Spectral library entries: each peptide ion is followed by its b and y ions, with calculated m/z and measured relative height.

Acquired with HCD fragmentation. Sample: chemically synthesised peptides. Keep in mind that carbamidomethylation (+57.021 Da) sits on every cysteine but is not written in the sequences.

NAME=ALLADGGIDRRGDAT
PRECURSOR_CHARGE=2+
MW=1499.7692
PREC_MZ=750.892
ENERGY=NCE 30
mass|I %|Ion
120.07|1|y1
185.13|9|b2
191.10|1|y2
298.21|9|b3
369.25|2|b4
395.69|1|y7 2+
480.75|1|y9 2+
484.28|3|b5
509.26|100|y10 2+
519.25|2|y5
541.30|1|b6
566.77|3|y11 2+
569.82|3|b11 2+
598.32|2|b7
598.33|2|b12 2+
602.29|2|y12 2+
655.84|51|b13 2+
658.83|4|y13 2+
675.35|21|y6
691.36|5|b14 2+
711.40|2|b8
715.37|1|y14 2+
790.38|1|y7
826.43|7|b9
982.53|1|b10
1017.51|1|y10
1132.53|1|y11
1316.66|1|y13

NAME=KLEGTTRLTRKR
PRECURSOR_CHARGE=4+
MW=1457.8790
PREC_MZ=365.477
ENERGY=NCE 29
mass|I %|Ion
175.12|7|y1
363.56|13|y9 3+
406.57|47|y10 3+
444.27|100|y11 3+
544.84|13|y9 2+
578.84|7|b10 2+
609.36|10|y10 2+

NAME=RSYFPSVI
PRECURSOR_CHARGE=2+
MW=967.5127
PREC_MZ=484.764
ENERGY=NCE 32
mass|I %|Ion
132.10|54|y1
231.17|18|y2
244.14|2|b2
277.64|2|b4 2+
326.17|2|b5 2+
369.68|2|b6 2+
407.20|19|b3
415.26|4|y4
554.27|92|b4
651.32|1|b5
738.36|100|b6
837.43|35|b7

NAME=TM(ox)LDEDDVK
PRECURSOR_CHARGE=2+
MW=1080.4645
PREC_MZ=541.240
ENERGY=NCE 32
mass|I %|Ion
147.11|22|y1
246.18|52|y2
249.09|45|b2
361.21|9|y3
362.17|5|b3
476.24|8|y4
477.20|3|b4
490.72|6|y8 2+
605.28|19|y5
720.30|41|y6
833.39|100|y7
836.30|3|b7
980.42|6|y8

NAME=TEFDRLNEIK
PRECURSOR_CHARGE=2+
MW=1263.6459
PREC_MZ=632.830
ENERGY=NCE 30
mass|I %|Ion
147.11|36|y1
231.10|24|b2
260.20|33|y2
386.74|2|y6 2+
438.71|3|b7 2+
493.19|2|b4
503.24|11|b8 2+
517.79|12|y8 2+
559.78|1|b9 2+
582.31|4|y9 2+
649.29|5|b5
762.38|4|b6
772.47|7|y6
876.42|12|b7
887.49|4|y7
1005.46|100|b8
1034.56|21|y8
1118.55|32|b9

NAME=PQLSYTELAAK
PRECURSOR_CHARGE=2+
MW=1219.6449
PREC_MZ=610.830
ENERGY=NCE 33
mass|I %|Ion
147.11|37|y1
218.15|13|y2
226.12|100|b2
289.19|13|y3
339.20|21|b3
402.27|11|y4
426.23|3|b4
531.31|8|y5
562.30|3|y10 2+
589.30|5|b5
632.36|11|y6
795.42|12|y7
819.39|8|b7
882.46|33|y8
995.54|39|y9
1123.60|11|y10

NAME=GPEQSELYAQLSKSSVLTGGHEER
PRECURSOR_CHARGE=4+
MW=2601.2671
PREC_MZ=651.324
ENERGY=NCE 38
mass|I %|Ion
155.08|67|b2
175.12|35|y1
284.12|33|b3
285.64|12|y4 2+
304.16|27|y2
314.15|8|y5 2+
342.66|17|y6 2+
393.18|24|y7 2+
412.18|9|b4
433.20|16|y3
449.72|10|y8 2+
499.26|3|y9 2+
570.26|10|y4
586.29|9|y11 2+
621.32|5|y17 3+
627.28|21|y5
650.34|12|y12 2+
684.31|80|y6
693.85|20|y13 2+
741.34|14|b7
750.39|15|y14 2+
785.35|100|y7
814.42|11|y15 2+
849.94|17|y16 2+
898.44|56|y8
931.47|14|y17 2+
975.44|4|b9
997.51|13|y9
1084.54|21|y10
1085.54|12|b21 2+
1171.57|35|y11
1299.67|7|y12
1386.70|15|y13